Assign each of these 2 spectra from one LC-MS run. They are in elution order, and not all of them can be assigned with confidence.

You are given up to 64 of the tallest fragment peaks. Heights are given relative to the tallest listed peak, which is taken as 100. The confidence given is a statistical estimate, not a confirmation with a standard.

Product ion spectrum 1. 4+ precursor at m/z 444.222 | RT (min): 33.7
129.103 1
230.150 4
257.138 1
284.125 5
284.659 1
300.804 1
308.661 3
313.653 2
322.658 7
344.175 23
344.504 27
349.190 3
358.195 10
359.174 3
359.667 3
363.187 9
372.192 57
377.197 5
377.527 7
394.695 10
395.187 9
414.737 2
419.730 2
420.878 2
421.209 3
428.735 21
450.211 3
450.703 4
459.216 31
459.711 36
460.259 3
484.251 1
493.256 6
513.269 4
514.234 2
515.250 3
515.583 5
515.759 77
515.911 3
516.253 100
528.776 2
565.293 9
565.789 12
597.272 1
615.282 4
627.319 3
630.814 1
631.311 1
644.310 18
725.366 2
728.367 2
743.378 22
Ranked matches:
1. TKPADMVIEAYGHGQR picked at isotope +1 (probable, 85%)
2. TKPADMVIEAYGHGQ(+0.98)R (outside chance, 5%)
Deamidation and a 13C precursor both add about 1 Da.
Peak labels under the best match:
ion	m/z
y9++	515.759
b7++	372.192
y8++	459.216
y9+++	344.175
b7+	743.378
b8++	428.735
b6+	644.310
y7++	394.695
y10++	565.293
b7-H2O++	363.187
b6++	322.658
b9++	493.256
int. PAD	284.125
y14+++ 13C	515.583
y10+++	377.197
b2+	230.150
b5+	513.269
y8-NH3++	450.703
y14+++	515.250
y11+++ 13C	421.209
y8-H2O++	450.211
int. PADMVI	627.319
y6++	359.174
y11+++	420.878
int. PADMV	514.234
b8-H2O++	419.730
b10++	528.776
b7-H2O+	725.366
b6-H2O++	313.653
y11++ 13C	631.311
b5++	257.138
y11++	630.814
b9-H2O++	484.251

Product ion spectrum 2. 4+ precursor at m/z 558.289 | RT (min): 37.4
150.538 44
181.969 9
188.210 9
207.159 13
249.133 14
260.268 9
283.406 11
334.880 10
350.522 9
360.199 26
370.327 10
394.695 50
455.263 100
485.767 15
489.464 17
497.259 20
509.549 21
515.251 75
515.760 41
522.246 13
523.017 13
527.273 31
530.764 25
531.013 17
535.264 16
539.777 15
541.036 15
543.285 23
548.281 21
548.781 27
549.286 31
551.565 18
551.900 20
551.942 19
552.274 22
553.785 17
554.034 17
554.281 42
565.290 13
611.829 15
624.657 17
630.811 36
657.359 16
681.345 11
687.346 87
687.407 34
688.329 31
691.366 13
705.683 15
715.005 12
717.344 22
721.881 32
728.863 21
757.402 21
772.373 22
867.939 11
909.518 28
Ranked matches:
1. AVSKTK(+72.02)PADMVIEAYGHGQR (favoured, 65%)
2. AVSK(+72.02)TKPADMVIEAYGHGQR (outside chance, 25%)
The peaks do not settle the modification site.
Peak labels under the best match:
ion	m/z
y18+++	687.346
y14+++	515.251
y7++	394.695
y5+	554.281
y9++	515.760
y11++	630.811
b6+	687.407
b13++	721.881
y12++	688.329
y3+	360.199
y14++	772.373
y6+	717.344
b14++	757.402
y4+	497.259
precursor-NH3++++	554.034
precursor-H2O++++	553.785
b12++	657.359
b9++	485.767
y4++	249.133
y10++	565.290

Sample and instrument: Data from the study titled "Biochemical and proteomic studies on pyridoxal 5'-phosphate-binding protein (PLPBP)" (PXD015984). Sample: Homo sapiens. Structural study of the conserved pyridoxal 5'-phosphate-binding protein (PLPBP, PROSC) using cross-linking mass spectrometry. The protein was cross-linked with DSSO at two ratios, and the dimer and monomer forms were analysed by EThcD or MS3-based acquisition. Purified PLPBP cross-linked with DSSO (1:50 or 1:100), dimer and monomer forms separated, reduced, alkylated and digested; analysed on Orbitrap Fusion with EThcD or MS2-MS3 acquisition. Sample conditions: treatment: DSSO cross-linking. Digestion enzyme: trypsin. The measurements used Orbitrap Fusion ETD as the mass spectrometer and CID for fragmentation.